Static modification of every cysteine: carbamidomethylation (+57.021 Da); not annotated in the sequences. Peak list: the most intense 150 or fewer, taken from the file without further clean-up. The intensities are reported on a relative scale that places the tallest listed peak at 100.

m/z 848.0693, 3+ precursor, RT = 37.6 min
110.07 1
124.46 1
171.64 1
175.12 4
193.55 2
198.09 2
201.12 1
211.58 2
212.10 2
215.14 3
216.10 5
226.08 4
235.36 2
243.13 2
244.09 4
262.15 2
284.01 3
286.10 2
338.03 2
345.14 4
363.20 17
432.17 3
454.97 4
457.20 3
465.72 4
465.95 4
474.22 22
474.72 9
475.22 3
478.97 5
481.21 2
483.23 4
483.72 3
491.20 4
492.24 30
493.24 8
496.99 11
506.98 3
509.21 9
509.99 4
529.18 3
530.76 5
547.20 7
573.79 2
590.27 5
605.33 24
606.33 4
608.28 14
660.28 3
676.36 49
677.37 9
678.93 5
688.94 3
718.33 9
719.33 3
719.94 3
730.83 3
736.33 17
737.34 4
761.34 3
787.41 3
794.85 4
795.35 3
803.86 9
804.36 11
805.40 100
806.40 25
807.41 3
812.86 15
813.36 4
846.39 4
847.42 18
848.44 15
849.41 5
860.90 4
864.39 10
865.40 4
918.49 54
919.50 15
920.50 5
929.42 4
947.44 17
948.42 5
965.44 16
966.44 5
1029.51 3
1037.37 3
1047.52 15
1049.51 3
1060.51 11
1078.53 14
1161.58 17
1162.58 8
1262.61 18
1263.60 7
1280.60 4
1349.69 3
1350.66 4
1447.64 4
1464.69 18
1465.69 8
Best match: ENQHVQQTLN[Deamidated]STNEIEALETSR, 0.95
Mods: deamidation on N10 | Precursor error: -3.2 ppm | Share of listed intensity explained: 81% | Bond coverage: 18 of 21 | Protein: F-box only protein 5 (FBXO5, Q9UKT4) | Organism: Homo sapiens | Neutral mass: 2541.186 Da | Stretches of unproven order: E1-N2, Q3-H4, N10-S11
Annotated peaks: {"175.12": "y1", "262.15": "y2", "363.20": "y3", "492.24": "y4", "605.33": "y5", "676.36": "y6", "805.40": "y7", "918.49": "y8", "1047.52": "y9", "1161.58": "y10", "1262.61": "y11", "1464.69": "y13", "244.09": "b2", "509.21": "b4", "608.28": "b5", "736.33": "b6", "864.39": "b7", "965.44": "b8", "483.23": "b8++", "1078.53": "b9", "1280.60": "b11", "812.86": "b14++", "787.41": "y7-H2O", "1029.51": "y9-H2O", "1447.64": "y13-NH3", "226.08": "b2-H2O", "491.20": "b4-H2O", "590.27": "b5-H2O", "718.33": "b6-H2O", "846.39": "b7-H2O", "947.44": "b8-H2O", "948.42": "b8-NH3", "474.22": "b8-H2O++", "1060.51": "b9-H2O", "530.76": "b9-H2O++", "803.86": "b14-H2O++", "804.36": "b14-NH3++", "860.90": "b15-NH3++", "216.10": "a2", "481.21": "a4", "215.14": "internal-TL", "243.13": "internal-EI", "345.14": "internal-TNE", "432.17": "internal-STNE", "110.07": "Imm-H", "474.72": "b8-H2O++ isotope", "475.22": "b8-H2O++ 2nd isotope", "493.24": "y4 isotope", "606.33": "y5 isotope", "677.37": "y6 isotope", "719.33": "b6-H2O isotope", "737.34": "b6 isotope", "806.40": "y7 isotope", "807.41": "y7 2nd isotope", "813.36": "b14++ isotope", "865.40": "b7 isotope", "919.50": "y8 isotope", "920.50": "y8 2nd isotope", "966.44": "b8 isotope", "1263.60": "y11 isotope", "1465.69": "y13 isotope"}

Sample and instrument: Sampled organism(s): Homo sapiens. Cleaved with trypsin. Which fragmentation method? HCD.